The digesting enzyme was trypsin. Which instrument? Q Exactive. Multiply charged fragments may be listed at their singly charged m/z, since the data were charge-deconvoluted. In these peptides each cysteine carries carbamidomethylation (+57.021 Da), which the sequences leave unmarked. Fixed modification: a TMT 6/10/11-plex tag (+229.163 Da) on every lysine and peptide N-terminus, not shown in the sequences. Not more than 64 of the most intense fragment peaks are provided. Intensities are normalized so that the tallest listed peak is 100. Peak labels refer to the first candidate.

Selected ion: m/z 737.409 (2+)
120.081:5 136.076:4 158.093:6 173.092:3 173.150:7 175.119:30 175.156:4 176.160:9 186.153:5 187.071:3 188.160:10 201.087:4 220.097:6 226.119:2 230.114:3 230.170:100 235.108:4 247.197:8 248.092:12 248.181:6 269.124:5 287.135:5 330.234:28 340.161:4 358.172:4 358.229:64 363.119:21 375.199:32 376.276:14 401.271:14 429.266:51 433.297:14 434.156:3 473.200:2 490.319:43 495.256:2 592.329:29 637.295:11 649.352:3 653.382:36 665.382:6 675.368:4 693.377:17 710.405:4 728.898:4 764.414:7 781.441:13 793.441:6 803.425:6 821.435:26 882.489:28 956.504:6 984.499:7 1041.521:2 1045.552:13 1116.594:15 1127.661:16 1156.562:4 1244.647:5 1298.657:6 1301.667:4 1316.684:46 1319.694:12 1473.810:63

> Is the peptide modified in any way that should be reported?
Nope.

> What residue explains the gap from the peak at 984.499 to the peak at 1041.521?
The separation is 57.022, consistent with glycine (G) at residue mass 57.021.

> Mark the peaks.
230.170 (cleaved tag) | 358.229 (b1) | 1473.810 (p) | 429.266 (b2) | 490.319 (y3) | 653.382 (y4) | 592.329 (b3) | 882.489 (y6) | 330.234 (a1) | 821.435 (b5) | 693.377 (b4) | 1116.594 (y8) | 376.276 (y1) | 401.271 (a2) | 433.297 (y2) | 781.441 (y5) | 1045.552 (y7) | 764.414 (y5-NH3) | 984.499 (b6) | 803.425 (b5-H2O) | 956.504 (a6) | 665.382 (a4) | 793.441 (a5) | 675.368 (b4-H2O) | 728.898 (p-NH3 2+) | 136.076 (immonium Y) | 235.108 (internal AY) | 230.114 (internal TQ) | 1041.521 (b7)

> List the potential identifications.
1) QAYTQYGGK [near certain, 99%]

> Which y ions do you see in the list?
y1, y2, y3, y4, y5, y6, y7 and y8.

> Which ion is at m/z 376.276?
For m/z 376.276, the assignment is y1: the last residue (K), charge 1+.